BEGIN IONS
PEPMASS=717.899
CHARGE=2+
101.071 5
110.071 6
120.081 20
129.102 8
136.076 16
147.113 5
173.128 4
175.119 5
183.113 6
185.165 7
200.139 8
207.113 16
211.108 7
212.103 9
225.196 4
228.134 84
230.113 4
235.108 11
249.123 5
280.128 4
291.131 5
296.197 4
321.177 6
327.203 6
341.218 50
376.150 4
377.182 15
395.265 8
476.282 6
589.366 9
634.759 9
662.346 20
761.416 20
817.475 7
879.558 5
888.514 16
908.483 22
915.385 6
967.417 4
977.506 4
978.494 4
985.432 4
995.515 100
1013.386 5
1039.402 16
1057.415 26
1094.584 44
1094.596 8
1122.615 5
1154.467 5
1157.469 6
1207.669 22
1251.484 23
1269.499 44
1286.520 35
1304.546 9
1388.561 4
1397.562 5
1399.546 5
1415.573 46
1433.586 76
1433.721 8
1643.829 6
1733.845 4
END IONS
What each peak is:
* 147.113 = y1
* 321.177 = y3
* 662.346 = y7
* 761.416 = y8
* 908.483 = y9
* 995.515 = y10
* 1094.584 = y11
* 1207.669 = y12
* 228.134 = b2
* 341.218 = b3
* 129.102 = y1-H2O
* 977.506 = y10-H2O
* 978.494 = y10-NH3
* 211.108 = b2-NH3
* 200.139 = a2
* 207.113 = int. SF-CO
* 235.108 = int. SF
* 327.203 = int. NLV
* 120.081 = immonium F
Top candidate: INLVSFVNGGLSSK (firm)
Mods: none
Molecular formula: C64H107N17O20
Calculated monoisotopic mass: 1433.7878 Da
Intensity explained: 47%
Precursor neutral mass: 1433.783 Da
Stretches of unproven order: I1-N2, N8-L11

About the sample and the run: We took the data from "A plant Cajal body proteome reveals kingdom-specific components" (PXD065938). Sample from Nicotiana benthamiana. The sample: material: leaf nuclear fractions and isolated Cajal bodies; extract: fluorescence-activated sorted nuclei and particles, crosslink reversed; method: label-free, Orbitrap Exploris 480, top20 HCD; pooled peak list. Cleavage enzyme: trypsin. Fragment peaks have been charge-reduced to 1+ wherever their charge could be determined.